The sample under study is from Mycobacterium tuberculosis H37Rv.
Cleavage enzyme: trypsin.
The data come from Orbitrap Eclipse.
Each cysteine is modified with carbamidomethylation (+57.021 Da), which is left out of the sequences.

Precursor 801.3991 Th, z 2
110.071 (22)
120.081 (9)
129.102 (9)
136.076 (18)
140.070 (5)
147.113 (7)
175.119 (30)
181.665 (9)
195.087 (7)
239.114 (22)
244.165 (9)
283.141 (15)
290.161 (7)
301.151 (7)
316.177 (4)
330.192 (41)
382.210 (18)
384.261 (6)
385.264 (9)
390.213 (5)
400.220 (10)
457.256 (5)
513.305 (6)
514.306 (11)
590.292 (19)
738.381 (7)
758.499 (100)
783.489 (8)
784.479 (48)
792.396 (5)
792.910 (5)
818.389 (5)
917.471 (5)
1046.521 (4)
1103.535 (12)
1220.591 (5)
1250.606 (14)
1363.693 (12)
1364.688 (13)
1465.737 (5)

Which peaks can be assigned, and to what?
175.119,y1+ +R
390.213,y3+ +SQ
590.292,y5+ +AE
917.471,y8+ +VID
1046.521,y9+ +E
1103.535,y10+ +G
1250.606,y11+ +F
1363.693,y12+ +I
239.114,b2+ +HT
792.396,p-H2O++
110.071,immonium H
120.081,immonium F
1364.688,y12+ M+1

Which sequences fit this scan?
HTIFGEVIDAESQR
Posterior probability: 99%

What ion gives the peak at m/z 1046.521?
The signal at m/z 1046.521 is annotated y9+: the last 9 residues (EVIDAESQR), charge 1+.

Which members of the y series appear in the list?
y1, y3, y5, y8, y9, y10, y11 and y12.

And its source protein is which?
Peptidyl-prolyl cis-trans isomerase A (ppiA, P9WHW3), residues 141 to 154.

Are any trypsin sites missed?
Zero missed sites.